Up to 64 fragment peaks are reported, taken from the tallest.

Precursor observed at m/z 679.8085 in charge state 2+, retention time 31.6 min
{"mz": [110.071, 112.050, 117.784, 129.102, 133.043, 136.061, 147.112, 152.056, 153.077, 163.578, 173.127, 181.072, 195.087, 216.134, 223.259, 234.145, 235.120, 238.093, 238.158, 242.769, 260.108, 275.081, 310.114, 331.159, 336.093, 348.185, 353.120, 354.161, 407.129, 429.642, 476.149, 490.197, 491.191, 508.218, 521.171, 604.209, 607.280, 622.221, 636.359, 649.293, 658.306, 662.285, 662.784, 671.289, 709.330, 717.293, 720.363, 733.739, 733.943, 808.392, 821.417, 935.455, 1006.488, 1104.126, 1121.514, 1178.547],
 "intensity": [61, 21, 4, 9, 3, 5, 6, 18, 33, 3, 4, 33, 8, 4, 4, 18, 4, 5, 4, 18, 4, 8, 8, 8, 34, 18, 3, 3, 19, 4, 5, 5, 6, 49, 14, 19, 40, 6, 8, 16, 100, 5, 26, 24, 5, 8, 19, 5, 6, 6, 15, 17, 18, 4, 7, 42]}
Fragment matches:
y(1) 147.112
y(2) 234.145
y(3) 348.185
y(4) 508.218
y(5) 607.280
y(6) 720.363
y(7) 821.417
y(8) 935.455
y(9) 1006.488
y(10) 1121.514
y(11) 1178.547
b(1) 181.072
b(2) 238.093
b(3) 353.120
y(1)-H2O 129.102
y(2)-H2O 216.134
y(3)-NH3 331.159
y(4)-NH3 491.191
b(5)-NH3 521.171
b(6)-NH3 622.221
a(1) 153.077
precursor-NH3^2 671.289
int VC[Carbamidomethyl] 260.108
int C[Carbamidomethyl]N 275.081
H immonium 110.071
C(cam) immonium 133.043
Rank 1: [Carbamyl]-HGDANTIVC[Carbamidomethyl]NSK, confident
Mods: carbamylation on the N-terminus and carbamidomethylation on C9
Molecular formula: C53H87N19O21S
Monoisotopic mass: 1357.6045 Da
Error: -1.5 ppm
Explained intensity: 56%
Cleavages seen: 11 of 11
Source protein: Galectin-1 (LGALS1, P09382)
Location: 53-64
Residues whose order the peaks leave open: none

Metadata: The biological source of the sample is Homo sapiens. Lysis, acetone precipitation, two-step trypsin digestion; some samples high-pH fractionated; nano-LC (100 cm column, 3 h gradient) on Orbitrap, data-dependent HCD; MaxQuant SILAC (13C6 Arg/Lys) quantification. Conditions of this sample: strain: HCA2-hTert; material: primary fibroblasts; genotype: wild type; treatment: heavy SILAC labeling (13C6 Arg, 13C6 Lys); time: 4 days of labeling; medium: SILAC MEM with 15% dialyzed FBS; setting: confluent quiescent culture; fraction: 3. The fragments were produced by HCD.